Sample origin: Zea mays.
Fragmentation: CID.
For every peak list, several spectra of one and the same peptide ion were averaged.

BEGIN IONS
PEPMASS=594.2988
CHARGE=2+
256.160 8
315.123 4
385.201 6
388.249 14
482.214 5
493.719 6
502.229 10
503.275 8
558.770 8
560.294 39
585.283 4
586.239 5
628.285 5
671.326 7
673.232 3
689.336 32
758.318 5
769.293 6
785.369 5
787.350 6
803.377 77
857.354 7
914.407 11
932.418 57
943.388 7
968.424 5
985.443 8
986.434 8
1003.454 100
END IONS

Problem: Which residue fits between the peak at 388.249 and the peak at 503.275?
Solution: For a gap of 115.026, the match is aspartate (D), with residue mass 115.027.

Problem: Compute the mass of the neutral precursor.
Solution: Neutral mass: 1186.583 Da; formula: (m/z − 1.00728) × 2.

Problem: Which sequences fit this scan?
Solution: ALAENEGDGIAK
Confidence: 0.99

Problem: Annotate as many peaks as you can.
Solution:
| m/z | ion |
|---|---|
| 388.249 | y_4 |
| 503.275 | y_5 |
| 560.294 | y_6 |
| 689.336 | y_7 |
| 803.377 | y_8 |
| 932.418 | y_9 |
| 1003.454 | y_10 |
| 502.229 | y_10++ |
| 558.770 | y_11++ |
| 256.160 | b_3 |
| 385.201 | b_4 |
| 628.285 | b_6 |
| 857.354 | b_9 |
| 671.326 | y_7-H2O |
| 785.369 | y_8-H2O |
| 914.407 | y_9-H2O |
| 985.443 | y_10-H2O |
| 986.434 | y_10-NH3 |
| 493.719 | y_10-NH3++ |
| 482.214 | b_5-NH3 |
| 585.283 | parent-H2O++ |
| 315.123 | int(AEN) |

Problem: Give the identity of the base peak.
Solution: m/z 1003.454 = y_10; the last 10 residues (AENEGDGIAK), charge 1+.